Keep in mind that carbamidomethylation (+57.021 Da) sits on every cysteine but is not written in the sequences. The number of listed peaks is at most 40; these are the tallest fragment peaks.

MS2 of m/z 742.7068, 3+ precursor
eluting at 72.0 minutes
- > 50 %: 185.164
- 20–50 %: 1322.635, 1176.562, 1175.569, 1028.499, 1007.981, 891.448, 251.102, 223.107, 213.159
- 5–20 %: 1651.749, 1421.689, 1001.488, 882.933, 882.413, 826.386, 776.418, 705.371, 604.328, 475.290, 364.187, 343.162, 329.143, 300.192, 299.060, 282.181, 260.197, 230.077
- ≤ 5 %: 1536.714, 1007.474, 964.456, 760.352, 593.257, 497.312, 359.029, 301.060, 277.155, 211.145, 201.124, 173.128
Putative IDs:
1. LVSYLNDVFFHDATESQIK | 99%
PTMs: none
Intensity explained: 77%
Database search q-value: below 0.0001
Protein: Carboxylic ester hydrolase (SMACR_05717, A0A8S8ZU46)
Protein's organism: Sordaria macrospora
Stretches of unproven order: L1-V2, Y4-N6, S16-Q17, I18-K19
Fragment annotation: 185.164 = a2, 213.159 = b2, 223.107 = SY-CO internal, 230.077 = ND internal, 251.102 = SY internal, 260.197 = y2, 277.155 = YL internal, 282.181 = b3-H2O, 300.192 = b3, 329.143 = NDV internal, 343.162 = LND internal, 364.187 = SYL internal, 475.290 = y4, 604.328 = y5, 705.371 = y6, 760.352 = y13-NH3(2+), 776.418 = y7, 891.448 = y8, 1007.474 = y17(2+), 1028.499 = y9, 1175.569 = y10, 1322.635 = y11, 1421.689 = y12, 1536.714 = y13

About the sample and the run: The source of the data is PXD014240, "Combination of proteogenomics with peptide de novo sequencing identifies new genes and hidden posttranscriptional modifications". The sample under study is from Sordaria macrospora. The sample: strain: R19027 (wild type); genotype: wild type; genome: PRJNA391581; material: mycelium; time: 7 days; medium: BMM liquid medium; method: trypsin digestion, pH 8. The proteins underwent trypsin digestion.